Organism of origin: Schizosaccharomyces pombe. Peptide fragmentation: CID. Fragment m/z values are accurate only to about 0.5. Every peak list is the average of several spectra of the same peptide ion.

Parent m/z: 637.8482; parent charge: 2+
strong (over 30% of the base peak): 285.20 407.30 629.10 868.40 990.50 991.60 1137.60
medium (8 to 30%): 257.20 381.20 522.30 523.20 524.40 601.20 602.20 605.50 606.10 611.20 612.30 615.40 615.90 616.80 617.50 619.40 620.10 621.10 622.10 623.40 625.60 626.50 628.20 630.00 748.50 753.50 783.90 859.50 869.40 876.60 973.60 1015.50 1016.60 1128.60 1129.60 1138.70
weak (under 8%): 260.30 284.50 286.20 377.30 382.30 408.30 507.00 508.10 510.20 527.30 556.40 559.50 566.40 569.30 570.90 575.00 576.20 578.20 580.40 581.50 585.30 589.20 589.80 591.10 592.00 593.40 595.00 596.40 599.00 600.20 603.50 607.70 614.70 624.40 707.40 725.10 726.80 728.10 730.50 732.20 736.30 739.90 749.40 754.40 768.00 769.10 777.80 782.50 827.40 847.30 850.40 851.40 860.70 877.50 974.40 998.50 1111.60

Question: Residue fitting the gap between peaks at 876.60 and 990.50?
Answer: The observed gap, 113.90, agrees with the residue mass of asparagine (N), 114.04.

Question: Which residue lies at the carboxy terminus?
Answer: K = lysine.

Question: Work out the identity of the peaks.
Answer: 257.20 = a2 | 260.30 = y2 | 285.20 = b2 | 381.20 = b3-H2O | 407.30 = y3 | 408.30 = y3 M+1 | 510.20 = b4-NH3 | 522.30 = y4 | 523.20 = y4 M+1 | 527.30 = b4 | 623.40 = b5-NH3 | 629.10 = precursor-H2O 2+ | 730.50 = y6-H2O | 736.30 = b6-NH3 | 748.50 = y6 | 749.40 = y6 M+1 | 753.50 = b6 | 754.40 = b6 M+1 | 850.40 = b7-H2O | 859.50 = y7-NH3 | 868.40 = b7 | 869.40 = b7 M+1 | 876.60 = y7 | 877.50 = y7 M+1 | 990.50 = y8 | 991.60 = y8 M+1 | 998.50 = b8-NH3 | 1015.50 = b8 | 1016.60 = b8 M+1 | 1111.60 = b9-NH3 | 1128.60 = b9 | 1129.60 = b9 M+1 | 1137.60 = y9 | 1138.70 = y9 M+1

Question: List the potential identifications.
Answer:
1. HFNQLIDFLK - secure